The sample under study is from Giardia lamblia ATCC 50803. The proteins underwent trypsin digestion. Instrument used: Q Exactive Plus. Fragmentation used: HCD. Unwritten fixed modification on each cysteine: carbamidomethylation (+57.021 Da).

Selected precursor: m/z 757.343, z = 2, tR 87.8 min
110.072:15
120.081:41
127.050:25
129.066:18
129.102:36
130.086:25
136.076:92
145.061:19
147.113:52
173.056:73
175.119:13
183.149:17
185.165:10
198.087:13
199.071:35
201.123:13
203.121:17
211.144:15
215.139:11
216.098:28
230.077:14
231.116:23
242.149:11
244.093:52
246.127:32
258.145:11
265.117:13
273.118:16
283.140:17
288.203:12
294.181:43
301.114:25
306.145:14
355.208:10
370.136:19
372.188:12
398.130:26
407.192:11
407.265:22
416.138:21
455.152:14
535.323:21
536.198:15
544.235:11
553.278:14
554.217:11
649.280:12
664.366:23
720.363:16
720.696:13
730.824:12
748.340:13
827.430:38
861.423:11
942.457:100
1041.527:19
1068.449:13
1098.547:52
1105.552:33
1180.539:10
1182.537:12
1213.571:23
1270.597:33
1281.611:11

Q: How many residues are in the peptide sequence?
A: Its length is 14 residues.

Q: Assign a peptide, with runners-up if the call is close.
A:
1) N(deam)GAGDGVDYEQLFK, 0.98

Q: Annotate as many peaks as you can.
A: 942.457: y7; 136.076: imm. Y; 173.056: b2; 147.113: y1; 1098.547: y9; 244.093: b3; 294.181: y2; 120.081: imm. F; 827.430: y6; 129.102: y1-H2O; 1270.597: y11; 216.098: a3; 398.130: b5-H2O; 301.114: b4; 130.086: y1-NH3; 1213.571: y10; 664.366: y5; 407.265: y3; 416.138: b5; 535.323: y4; 145.061: a2; 1041.527: y8; 129.066: int. GA; 273.118: a4; 536.198: int. DYEQ; 230.077: int. GDG; 455.152: b6-H2O; 748.340: precursor-H2O(2+); 242.149: int. QL; 554.217: b7-H2O

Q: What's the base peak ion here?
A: m/z 942.457 is due to y7, that is, the last 7 residues (DYEQLFK), charge 1+.

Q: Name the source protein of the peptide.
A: Spindle pole protein (GL50803_007031, A8BCS1, Giardia intestinalis), residues 784 to 797.

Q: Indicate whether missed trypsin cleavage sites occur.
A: Missed sites: 0.

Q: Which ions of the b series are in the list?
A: b2, b3, b4 and b5.